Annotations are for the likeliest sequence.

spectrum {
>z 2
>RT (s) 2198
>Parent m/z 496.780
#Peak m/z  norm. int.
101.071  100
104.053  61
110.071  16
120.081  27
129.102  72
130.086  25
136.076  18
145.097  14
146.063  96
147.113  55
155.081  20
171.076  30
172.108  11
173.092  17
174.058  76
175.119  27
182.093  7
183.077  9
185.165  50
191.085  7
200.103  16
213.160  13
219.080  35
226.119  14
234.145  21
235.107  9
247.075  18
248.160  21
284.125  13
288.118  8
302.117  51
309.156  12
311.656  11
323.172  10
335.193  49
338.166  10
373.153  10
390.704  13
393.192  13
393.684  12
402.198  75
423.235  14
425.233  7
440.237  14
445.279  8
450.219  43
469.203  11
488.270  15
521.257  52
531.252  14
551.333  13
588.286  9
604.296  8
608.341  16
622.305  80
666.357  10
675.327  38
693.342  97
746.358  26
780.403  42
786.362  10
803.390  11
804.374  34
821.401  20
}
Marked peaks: 175.119 [y1 +R], 423.235 [y3 +FT], 551.333 [y4 +K], 666.357 [y5 +D], 780.403 [y6 +N], 390.704 [y6++], 440.237 [y7++ +V], 213.160 [b2 +LV], 185.165 [a2], 488.270 [prec-NH3++], 120.081 [imm F]
Ranking:
* LVNDKFTR (confidence 0.90)
PTMs: none; Calculated monoisotopic mass: 991.5451 Da; Intensity explained: 13%; Bond coverage: 6 of 7; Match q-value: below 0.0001; From protein: Synaptic vesicle glycoprotein 2B (SV2B, Q7L1I2); Residues: 454-461; Organism: Homo sapiens; Residues whose order the peaks leave open: F6-T7

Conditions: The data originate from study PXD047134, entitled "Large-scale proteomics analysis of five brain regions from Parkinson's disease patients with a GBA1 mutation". The material is from Homo sapiens. Conditions of this sample: material: brain tissue; clinical group: idiopathic Parkinson's disease. Cleavage enzyme: trypsin. Acquisition: HCD on Q Exactive HF.